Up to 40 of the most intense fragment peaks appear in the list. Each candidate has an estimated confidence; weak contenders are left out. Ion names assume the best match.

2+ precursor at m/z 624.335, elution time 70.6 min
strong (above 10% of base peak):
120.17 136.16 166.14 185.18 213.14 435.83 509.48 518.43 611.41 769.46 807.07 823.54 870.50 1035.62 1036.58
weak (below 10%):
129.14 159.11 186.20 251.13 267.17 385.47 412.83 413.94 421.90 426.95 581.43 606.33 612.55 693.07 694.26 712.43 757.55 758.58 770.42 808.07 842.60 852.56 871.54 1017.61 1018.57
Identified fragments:
166.14 → y1 +F
267.17 → y2 +T
1035.62 → y9
518.43 → y9^2
213.14 → b2 +VL
581.43 → b5 +PDR
1017.61 → y9-H2O
509.48 → y9-H2O^2
185.18 → a2
823.54 → b7 or y7
120.17 → F immonium
1036.58 → y9+i
Putative peptide: VLPDRIETGTF (prob. 99%)
Modifications: none
Elemental formula: C56H90N14O18
Calculated monoisotopic mass: 1246.6558 Da
Matched intensity: 62%
Backbone bonds with an ion: 4 of 10
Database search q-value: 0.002
Precursor neutral mass: 1246.655 Da
Peptide ends: one end was not made by the enzyme
Residues the ladder does not order: V1-L2, P3-R5, I6-G9

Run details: The proteins had been digested by trypsin. Fragment spectra were generated by HCD and measured on Orbitrap Fusion. Expect fragment mass errors of up to 0.5 m/z.